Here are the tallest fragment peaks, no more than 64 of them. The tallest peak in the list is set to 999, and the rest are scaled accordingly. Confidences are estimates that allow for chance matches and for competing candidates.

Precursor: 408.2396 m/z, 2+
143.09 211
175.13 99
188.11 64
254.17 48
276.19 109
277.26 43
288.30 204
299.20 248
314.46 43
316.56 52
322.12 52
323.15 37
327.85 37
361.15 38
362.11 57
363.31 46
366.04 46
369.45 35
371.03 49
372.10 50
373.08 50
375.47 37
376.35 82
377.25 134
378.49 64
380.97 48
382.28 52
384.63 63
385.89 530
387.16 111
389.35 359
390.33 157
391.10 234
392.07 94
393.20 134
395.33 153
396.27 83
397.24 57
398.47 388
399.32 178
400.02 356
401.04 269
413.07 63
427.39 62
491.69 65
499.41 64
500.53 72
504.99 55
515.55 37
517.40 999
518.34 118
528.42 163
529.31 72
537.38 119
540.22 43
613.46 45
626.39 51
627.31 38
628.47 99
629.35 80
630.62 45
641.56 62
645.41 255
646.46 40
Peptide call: GQIQTIR, probable, 90%
Formula: C34H62N12O11 | Intensity explained: 31% | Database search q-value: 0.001 | Protein: Apolipoprotein L 11b (Apol11b, E9PUZ0) | Residues the ladder does not order: G1-I3
Explained peaks:
175.13,y1
288.30,y2
299.20,b3
389.35,y3
427.39,b4
499.41,y4-H2O
517.40,y4
518.34,y4 M+1
528.42,b5
529.31,b5 M+1
641.56,b6

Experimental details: Sample from Mus musculus. Experimental condition: run type: fraction series; material: bone marrow-derived macrophage conditioned medium; medium: serum-free medium; time: 24 hours culture; extract: SDS-PAGE gel slices, in-gel trypsin digest. Protein cleavage by trypsin. Acquired on LTQ Orbitrap. Expect fragment mass errors of up to 0.5 m/z.